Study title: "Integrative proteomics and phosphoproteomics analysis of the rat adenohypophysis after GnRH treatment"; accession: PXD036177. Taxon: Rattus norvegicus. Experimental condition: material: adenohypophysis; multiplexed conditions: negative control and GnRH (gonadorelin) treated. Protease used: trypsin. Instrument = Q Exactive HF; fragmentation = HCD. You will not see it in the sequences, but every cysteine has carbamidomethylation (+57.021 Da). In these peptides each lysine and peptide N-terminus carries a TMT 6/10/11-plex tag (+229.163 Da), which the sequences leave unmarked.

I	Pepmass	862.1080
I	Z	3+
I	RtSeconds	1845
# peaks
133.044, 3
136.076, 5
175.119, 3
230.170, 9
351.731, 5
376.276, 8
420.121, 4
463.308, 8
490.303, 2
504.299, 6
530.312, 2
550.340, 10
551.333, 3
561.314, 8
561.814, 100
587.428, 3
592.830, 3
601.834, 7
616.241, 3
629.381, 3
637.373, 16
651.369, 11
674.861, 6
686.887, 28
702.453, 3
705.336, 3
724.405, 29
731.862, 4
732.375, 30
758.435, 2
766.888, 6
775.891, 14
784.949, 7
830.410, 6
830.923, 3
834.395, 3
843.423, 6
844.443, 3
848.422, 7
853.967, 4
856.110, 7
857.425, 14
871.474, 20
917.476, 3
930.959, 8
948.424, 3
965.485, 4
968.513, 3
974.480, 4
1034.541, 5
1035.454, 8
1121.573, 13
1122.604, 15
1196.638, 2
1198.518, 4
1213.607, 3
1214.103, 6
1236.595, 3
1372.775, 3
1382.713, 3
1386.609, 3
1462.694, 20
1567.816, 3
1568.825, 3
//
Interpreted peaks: [(376.276, "y1 +K"), (463.308, "y2 +S"), (550.340, "y3 +S"), (637.373, "y4 +S"), (724.405, "y5 +S"), (871.474, "y6 +F"), (1034.541, "y7 +Y"), (1121.573, "y8 +S"), (1236.595, "y9 +D"), (1462.694, "y11 +PE"), (587.428, "b1 +K"), (504.299, "b4(2+) +YQE"), (561.814, "b5(2+) +D"), (674.861, "b7(2+) +PE"), (732.375, "b8(2+) +D"), (775.891, "b9(2+) +S"), (857.425, "b10(2+) +Y"), (930.959, "b11(2+) +F"), (974.480, "b12(2+) +S"), (766.888, "b9-H2O(2+)"), (848.422, "b10-H2O(2+)"), (856.110, "parent-H2O(3+)"), (136.076, "immonium Y"), (230.170, "whole tag")]
Peptide: KYQEDPEDSYFSSSSK
Probability: 0.99
Alternative assignments: none
Calculated monoisotopic mass: 2583.2949 Da
Bonds covered: 12 of 15
Protein match: ADP-ribosylation factor GTPase-activating protein 3 (Arfgap3, Q4KLN7)
Protein positions: 341-356
Observed mass: 2583.302 Da
Order not fixed by the main ion series: Y2-E4, P6-E7